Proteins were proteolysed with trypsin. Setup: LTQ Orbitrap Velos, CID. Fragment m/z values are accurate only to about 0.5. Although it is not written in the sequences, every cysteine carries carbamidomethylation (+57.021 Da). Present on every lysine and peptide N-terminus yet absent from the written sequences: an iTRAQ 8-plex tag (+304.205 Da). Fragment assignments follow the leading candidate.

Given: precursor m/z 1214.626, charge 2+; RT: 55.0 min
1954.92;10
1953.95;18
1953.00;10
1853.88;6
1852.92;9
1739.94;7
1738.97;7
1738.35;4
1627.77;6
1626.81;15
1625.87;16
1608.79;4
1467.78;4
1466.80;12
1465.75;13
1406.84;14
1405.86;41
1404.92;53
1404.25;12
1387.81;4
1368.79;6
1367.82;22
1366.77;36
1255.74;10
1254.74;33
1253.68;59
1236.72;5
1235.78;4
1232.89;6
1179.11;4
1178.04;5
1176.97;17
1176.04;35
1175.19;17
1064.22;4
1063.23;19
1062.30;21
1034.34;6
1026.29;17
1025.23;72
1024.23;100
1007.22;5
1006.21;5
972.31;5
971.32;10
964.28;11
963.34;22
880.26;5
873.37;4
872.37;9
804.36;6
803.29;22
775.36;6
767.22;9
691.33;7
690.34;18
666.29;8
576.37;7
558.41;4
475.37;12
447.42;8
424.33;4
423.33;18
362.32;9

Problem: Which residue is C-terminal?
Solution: Arginine (R)

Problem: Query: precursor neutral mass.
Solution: 2427.237 Da, i.e. (m/z − 1.00728) × 2.

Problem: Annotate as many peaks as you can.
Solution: 423.33 y3 +TFR, 666.29 y6 +GAD, 767.22 y7 +T, 880.26 y8 +L, 1024.23 y10 +GS, 1253.68 y13 +GGD, 1366.77 y14 +I, 1465.75 y15 +V, 1625.87 y16 +C, 1738.97 y17 +L, 1852.92 y18 +N, 1953.95 y19 +T, 362.32 b1 +G, 475.37 b2 +I, 576.37 b3 +T, 690.34 b4 +N, 803.29 b5 +L, 963.34 b6 +C, 1176.04 b8 +VI, 1232.89 b9 +G, 1404.92 b11 +GD, 1235.78 y13-H2O, 1236.72 y13-NH3, 1608.79 y16-NH3, 558.41 b3-H2O, 1387.81 b11-NH3, 447.42 a2, 775.36 a5, 424.33 y3 iso1, 691.33 b4 iso1, 804.36 b5 iso1, 964.28 b6 iso1, 1025.23 y10 iso1, 1176.97 b8 iso1, 1254.74 y13 iso1, 1367.82 y14 iso1, 1405.86 b11 iso1, 1466.80 y15 iso1, 1626.81 y16 iso1, 1739.94 y17 iso1, 1853.88 y18 iso1, 1954.92 y19 iso1

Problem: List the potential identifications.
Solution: GITNLCVIGGDGSLTGADTFR
Match probability: 99%
Alternative assignments: -

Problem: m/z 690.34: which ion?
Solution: The signal at m/z 690.34 is annotated b4: the first 4 residues (GITN), charge 1+.

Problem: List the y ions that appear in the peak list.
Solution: y3, y6, y7, y8, y10, y13, y14, y15, y16, y17, y18 and y19.

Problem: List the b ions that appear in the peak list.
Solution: b1, b2, b3, b4, b5, b6, b8, b9 and b11.

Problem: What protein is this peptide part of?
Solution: ATP-dependent 6-phosphofructokinase, muscle type (Pfkm, P47858, Rattus norvegicus), residues 109 to 129.